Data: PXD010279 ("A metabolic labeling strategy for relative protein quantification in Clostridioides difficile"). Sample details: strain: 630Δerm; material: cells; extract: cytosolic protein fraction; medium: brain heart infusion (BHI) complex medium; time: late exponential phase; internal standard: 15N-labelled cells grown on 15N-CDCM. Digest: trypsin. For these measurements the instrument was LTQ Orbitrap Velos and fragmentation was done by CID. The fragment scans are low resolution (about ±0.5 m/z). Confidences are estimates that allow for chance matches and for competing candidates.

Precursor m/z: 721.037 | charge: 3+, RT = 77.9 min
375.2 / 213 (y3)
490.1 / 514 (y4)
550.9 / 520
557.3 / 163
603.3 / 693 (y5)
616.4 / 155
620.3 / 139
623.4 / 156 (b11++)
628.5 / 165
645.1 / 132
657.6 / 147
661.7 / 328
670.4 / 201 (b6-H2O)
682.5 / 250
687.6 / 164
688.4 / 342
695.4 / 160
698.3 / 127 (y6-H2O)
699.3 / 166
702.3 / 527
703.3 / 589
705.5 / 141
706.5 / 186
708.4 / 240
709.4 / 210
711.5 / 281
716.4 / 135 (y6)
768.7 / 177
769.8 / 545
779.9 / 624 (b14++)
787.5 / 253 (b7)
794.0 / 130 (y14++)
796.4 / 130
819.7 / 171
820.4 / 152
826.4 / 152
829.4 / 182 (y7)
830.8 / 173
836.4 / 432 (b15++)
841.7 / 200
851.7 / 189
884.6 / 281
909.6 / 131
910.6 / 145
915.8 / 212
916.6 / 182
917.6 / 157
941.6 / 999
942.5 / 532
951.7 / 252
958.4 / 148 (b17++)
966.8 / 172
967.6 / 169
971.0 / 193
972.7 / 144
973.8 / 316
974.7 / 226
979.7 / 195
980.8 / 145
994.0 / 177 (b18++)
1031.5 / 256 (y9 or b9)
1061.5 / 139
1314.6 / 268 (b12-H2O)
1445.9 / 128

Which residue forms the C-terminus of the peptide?
R, arginine.

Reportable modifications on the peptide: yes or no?
The answer is no.

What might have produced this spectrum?
  ELNFAIVDEVDSILIDEAR: 0.99